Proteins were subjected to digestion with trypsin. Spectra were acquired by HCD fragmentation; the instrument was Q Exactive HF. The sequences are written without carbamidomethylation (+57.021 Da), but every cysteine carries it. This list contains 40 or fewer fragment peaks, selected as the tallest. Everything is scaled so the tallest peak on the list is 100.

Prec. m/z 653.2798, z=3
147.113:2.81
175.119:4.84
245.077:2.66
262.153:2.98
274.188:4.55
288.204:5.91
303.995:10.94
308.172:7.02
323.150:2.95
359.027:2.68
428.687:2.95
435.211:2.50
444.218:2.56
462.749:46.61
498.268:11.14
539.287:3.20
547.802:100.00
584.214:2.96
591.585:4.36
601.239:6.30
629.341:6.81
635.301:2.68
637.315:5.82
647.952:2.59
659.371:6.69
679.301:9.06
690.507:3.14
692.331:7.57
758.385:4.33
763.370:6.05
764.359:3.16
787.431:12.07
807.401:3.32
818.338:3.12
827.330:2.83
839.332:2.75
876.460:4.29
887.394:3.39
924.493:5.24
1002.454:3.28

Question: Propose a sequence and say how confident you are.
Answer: ANHYDPEEDEEYYRK
Reliability: 0.99
Could also be: none

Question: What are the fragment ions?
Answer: 147.11: y(1), 629.34: y(4), 758.39: y(5), 444.22: y(6)++, 1002.45: y(7), 679.30: y(10)++, 818.34: y(12)++, 591.59: y(13)+++, 323.15: b(3), 601.24: b(5), 827.33: b(7), 435.21: y(6)-H2O++, 584.21: b(5)-NH3